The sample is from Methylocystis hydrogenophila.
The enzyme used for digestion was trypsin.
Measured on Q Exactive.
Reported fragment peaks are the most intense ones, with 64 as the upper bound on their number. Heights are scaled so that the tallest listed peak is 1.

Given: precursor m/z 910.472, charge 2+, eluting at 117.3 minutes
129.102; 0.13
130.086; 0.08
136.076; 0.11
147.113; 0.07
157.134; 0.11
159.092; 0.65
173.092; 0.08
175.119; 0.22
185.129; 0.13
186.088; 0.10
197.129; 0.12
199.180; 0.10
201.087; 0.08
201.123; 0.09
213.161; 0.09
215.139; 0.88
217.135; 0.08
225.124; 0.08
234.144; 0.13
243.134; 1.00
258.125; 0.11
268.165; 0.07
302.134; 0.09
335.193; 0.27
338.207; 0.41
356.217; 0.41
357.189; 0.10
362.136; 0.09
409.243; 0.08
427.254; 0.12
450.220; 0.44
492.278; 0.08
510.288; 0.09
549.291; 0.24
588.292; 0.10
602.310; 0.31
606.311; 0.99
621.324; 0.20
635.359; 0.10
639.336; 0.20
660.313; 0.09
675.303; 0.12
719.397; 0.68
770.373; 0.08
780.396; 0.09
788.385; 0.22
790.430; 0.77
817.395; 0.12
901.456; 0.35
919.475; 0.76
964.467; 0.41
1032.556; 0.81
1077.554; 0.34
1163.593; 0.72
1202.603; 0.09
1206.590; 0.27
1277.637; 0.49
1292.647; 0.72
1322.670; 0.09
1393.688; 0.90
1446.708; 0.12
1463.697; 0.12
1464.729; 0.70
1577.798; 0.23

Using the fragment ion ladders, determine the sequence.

The neutral mass calculated from the precursor m/z 910.472 and charge 2+ is 1818.929 Da.

y fragments, read from the C-terminus, starting with one water and one proton (19.018):
y1 147.113: +128.095 = K
y2 234.144: +87.031 = S
y3 335.193: +101.049 = T
y4 450.220: +115.027 = D
y5 549.291: +99.071 = V
y6 606.311: +57.020 = G
y7 719.397: +113.086 = L/I
y8 790.430: +71.033 = A
y9 919.475: +129.045 = E
y10 1032.556: +113.081 = L/I
y11 1163.593: +131.037 = M
y12 1292.647: +129.054 = E
y13 1393.688: +101.041 = T
y14 1464.729: +71.041 = A
y15 1577.798: +113.069 = L/I
The gap from the last y ion to the whole peptide (MH+) is 242.14, which corresponds to a gap that fits E + L/I, or K + N (order open)

In the b series, reading runs from the N-terminus and begins at a proton (1.007):
b2 243.134: +242.127 = a gap that fits E + L/I, or K + N (order open)
b3 356.217: +113.083 = L/I
b4 427.254: +71.037 = A
b ion 788.385: +361.131 = a gap that this step does not resolve

Putting the steps together: [242.127 Da]LATEMLEALGVDTSK. This is not a full sequence. L = Leu or Ile.

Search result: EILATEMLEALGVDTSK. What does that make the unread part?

- EI: calculated 242.127, observed 242.127
Its calculated mass is 1818.928 Da, and the precursor gives 1818.929.

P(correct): 0.99
Fragment matches:
129.102	y1-H2O
130.086	y1-NH3
147.113	y1
157.134	LA-CO internal
173.092	AT internal
185.129	LA internal
201.087	EA internal
215.139	a2
225.124	b2-H2O
234.144	y2
243.134	b2
302.134	ATE internal
335.193	y3
338.207	b3-H2O
356.217	b3
362.136	TEM internal
409.243	b4-H2O
427.254	b4
450.220	y4
510.288	b5-H2O
549.291	y5
588.292	y6-H2O
606.311	y6
639.336	b6-H2O
719.397	y7
770.373	b7-H2O
780.396	y15-H2O^2+
788.385	b7
790.430	y8
919.475	y9
1032.556	y10
1163.593	y11
1292.647	y12
1393.688	y13
1446.708	y14-H2O
1464.729	y14
1577.798	y15